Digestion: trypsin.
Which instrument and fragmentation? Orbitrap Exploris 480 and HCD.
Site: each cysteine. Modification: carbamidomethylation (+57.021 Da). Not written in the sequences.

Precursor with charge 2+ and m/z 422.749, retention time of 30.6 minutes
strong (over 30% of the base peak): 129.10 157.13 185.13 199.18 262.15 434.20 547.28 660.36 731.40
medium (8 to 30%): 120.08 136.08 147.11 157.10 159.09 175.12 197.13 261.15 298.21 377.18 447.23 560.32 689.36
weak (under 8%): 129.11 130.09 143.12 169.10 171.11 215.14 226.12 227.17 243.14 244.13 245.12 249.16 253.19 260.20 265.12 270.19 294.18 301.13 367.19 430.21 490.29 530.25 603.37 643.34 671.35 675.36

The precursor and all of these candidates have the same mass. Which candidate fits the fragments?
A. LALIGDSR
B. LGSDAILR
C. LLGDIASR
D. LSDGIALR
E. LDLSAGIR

Selected: A, LALIGDSR. The b and y ions that match come to 9 for A, 4 for B, 4 for C, 2 for D and 2 for E.

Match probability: 99%
Annotated peaks:
129.11: imm. R
143.12: int. IG-CO
157.13: a2
171.11: int. IG
175.12: y1
185.13: b2
199.18: int. LI-CO
227.17: int. LI
245.12: y2-NH3
262.15: y2
298.21: b3
377.18: y3
434.20: y4
530.25: y5-NH3
547.28: y5
643.34: y6-NH3
660.36: y6
731.40: y7